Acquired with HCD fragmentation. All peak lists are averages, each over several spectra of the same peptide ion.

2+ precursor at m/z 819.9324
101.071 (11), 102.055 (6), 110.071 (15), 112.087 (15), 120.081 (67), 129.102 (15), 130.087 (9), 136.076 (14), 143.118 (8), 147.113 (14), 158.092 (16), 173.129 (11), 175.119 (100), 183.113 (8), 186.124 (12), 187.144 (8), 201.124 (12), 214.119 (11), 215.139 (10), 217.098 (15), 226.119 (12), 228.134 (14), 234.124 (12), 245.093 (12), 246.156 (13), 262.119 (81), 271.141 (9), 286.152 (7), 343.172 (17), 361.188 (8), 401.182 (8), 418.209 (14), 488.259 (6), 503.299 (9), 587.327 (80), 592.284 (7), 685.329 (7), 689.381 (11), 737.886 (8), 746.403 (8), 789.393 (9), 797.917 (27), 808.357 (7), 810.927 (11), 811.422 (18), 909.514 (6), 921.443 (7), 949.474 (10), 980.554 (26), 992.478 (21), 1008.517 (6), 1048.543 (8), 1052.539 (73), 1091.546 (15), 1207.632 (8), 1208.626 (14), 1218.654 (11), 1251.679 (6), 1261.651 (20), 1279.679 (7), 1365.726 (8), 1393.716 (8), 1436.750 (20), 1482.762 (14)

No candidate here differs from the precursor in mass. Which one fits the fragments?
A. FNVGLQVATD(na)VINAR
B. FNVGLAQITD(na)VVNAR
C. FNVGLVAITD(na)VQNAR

C fits best. Matching the b and y ions to the spectrum gives 9 for A, 9 for B and 12 for C.

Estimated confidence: high
Assignments: 101.07 is imm. Q; 112.09 is imm. R-17; 120.08 is imm. F; 158.09 is y1-17; 175.12 is y1; 186.12 is internal NV-28; 187.14 is internal IT-28; 214.12 is internal NV; 215.14 is internal IT; 228.13 is internal VQ; 234.12 is a2; 245.09 is b2-17; 246.16 is y2; 262.12 is b2; 271.14 is internal NVG; 361.19 is b3; 401.18 is b4-17; 418.21 is b4; 488.26 is y4; 587.33 is y5; 689.38 is y13(2+); 737.89 is y14-17(2+); 746.40 is y14(2+); 808.36 is y7-17; 810.93 is prec-18(2+); 811.42 is prec-17(2+); 921.44 is y8-17; 992.48 is y9-17; 1052.54 is b10; 1091.55 is y10-17; 1251.68 is a12; 1261.65 is b12-18; 1279.68 is b12; 1365.73 is a13; 1393.72 is b13